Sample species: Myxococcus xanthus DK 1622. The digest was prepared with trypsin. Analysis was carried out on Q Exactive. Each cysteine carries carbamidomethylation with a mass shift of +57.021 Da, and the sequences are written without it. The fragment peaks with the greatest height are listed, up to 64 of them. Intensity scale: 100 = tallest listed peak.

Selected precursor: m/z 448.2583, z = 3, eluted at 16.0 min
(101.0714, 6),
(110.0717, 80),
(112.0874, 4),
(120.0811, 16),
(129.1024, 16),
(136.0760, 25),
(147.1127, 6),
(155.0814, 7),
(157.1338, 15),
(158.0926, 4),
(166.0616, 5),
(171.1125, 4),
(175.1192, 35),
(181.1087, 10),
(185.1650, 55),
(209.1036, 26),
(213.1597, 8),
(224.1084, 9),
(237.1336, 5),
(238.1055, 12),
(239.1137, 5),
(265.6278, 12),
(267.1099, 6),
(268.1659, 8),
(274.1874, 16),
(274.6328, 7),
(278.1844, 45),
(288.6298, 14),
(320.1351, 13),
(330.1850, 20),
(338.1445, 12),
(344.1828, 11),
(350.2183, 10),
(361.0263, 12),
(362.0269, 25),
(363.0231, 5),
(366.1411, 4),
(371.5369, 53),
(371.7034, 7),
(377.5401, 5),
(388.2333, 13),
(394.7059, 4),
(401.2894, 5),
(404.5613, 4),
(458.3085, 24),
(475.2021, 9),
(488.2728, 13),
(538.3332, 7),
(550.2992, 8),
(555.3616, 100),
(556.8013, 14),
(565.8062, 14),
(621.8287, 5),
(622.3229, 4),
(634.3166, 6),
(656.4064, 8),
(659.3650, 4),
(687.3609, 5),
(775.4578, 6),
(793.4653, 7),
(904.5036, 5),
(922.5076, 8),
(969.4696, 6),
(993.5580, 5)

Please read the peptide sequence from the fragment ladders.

The precursor at m/z 448.2583, charge 3+, has a neutral mass of 1341.753 Da.

y series, C-terminal residue first, counted from water plus a proton (19.018):
y1 175.1192: +156.1014 = R
y3 401.2894: +226.1702 = a gap consistent with L/I + L/I
y4 458.3085: +57.0191 = G
y5 555.3616: +97.0531 = P
y6 656.4064: +101.0448 = T
y7 793.4653: +137.0589 = H
y8 922.5076: +129.0423 = E
Gap between the last y ion and the whole peptide (MH+): 420.25 = a stretch of undetermined residues

b ions: N-terminus first, starting mass one proton (1.007):
b2 213.1597: +212.1524 = possibly L/I + V (order not shown)
b3 350.2183: +137.0586 = H
b5 550.2992: +200.0809 = possibly A + E (order not shown)
b6 687.3609: +137.0617 = H

Given the precursor mass, the b ion at 350.2183 and the y ion at 922.5076 break bonds that are 71.04 apart: A

Together the steps give [212.1524 Da]HAEHTPG[226.1702 Da]R, with each open stretch written as its mass.

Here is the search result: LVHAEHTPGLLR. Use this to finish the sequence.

LV accounts for the 212.1524 gap (calc. 212.152).
LL accounts for the 226.1702 gap (calc. 226.168).
Its calculated mass is 1341.752 Da, and the precursor gives 1341.753.

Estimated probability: 99%
Peak annotations: 555.3616: y5, 110.0717: Imm-H, 185.1650: a2, 278.1844: y5²⁺, 175.1192: y1, 209.1036: HA internal, 458.3085: y4, 556.8013: y10-H2O²⁺, 565.8062: y10²⁺, 320.1351: HAE-H2O internal, 388.2333: y7-H2O²⁺, 488.2728: y9-H2O²⁺, 338.1445: HAE internal, 344.1828: b6²⁺, 181.1087: HA-CO internal, 350.2183: b3, 475.2021: HAEH internal, 213.1597: b2, 922.5076: y8, 268.1659: PGL internal, 550.2992: b5, 656.4064: y6, 155.0814: PG internal, 793.4653: y7, 538.3332: y5-NH3, 267.1099: EH internal, 775.4578: y7-H2O, 904.5036: y8-H2O, 401.2894: y3, 237.1336: VH internal, 377.5401: y10³⁺, 239.1137: HT internal, 687.3609: b6, 158.0926: y1-NH3, 112.0874: Imm-R-NH3, 394.7059: b7²⁺, 659.3650: a6, 171.1125: GL internal